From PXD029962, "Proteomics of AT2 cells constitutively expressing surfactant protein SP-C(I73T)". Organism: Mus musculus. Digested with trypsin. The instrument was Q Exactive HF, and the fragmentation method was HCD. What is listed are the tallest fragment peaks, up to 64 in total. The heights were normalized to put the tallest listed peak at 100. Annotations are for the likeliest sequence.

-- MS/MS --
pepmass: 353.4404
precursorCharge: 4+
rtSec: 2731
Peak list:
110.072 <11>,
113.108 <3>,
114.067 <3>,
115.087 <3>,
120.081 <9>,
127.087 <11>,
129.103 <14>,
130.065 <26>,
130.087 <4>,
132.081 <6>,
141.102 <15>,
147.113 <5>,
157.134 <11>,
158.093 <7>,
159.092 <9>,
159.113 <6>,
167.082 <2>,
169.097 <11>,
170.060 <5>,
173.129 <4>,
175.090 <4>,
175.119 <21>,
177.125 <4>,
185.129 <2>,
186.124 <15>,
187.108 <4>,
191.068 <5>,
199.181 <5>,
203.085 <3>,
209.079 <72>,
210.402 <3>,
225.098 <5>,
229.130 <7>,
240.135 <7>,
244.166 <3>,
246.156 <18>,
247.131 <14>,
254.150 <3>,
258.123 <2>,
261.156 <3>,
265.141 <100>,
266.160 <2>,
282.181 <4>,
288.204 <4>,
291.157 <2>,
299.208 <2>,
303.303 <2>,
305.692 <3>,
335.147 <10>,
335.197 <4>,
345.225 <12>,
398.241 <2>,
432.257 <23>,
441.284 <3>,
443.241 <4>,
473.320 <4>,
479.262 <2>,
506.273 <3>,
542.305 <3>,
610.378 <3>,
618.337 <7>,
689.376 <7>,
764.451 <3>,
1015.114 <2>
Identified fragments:
- 175.119: y1+ +R
- 288.204: y2+ +I
- 473.320: y3+ +K(cam)
- 610.378: y4+ +H
- 305.692: y4++
- 764.451: y6+ +GP
- 203.085: b2+ +AM
- 158.093: y1-NH3+
- 175.090: a2+
- 110.072: imm. H
Top candidate: AMAMELGPHK(cam)IR (very low, 35%)
Precursor neutral mass: 1409.732 Da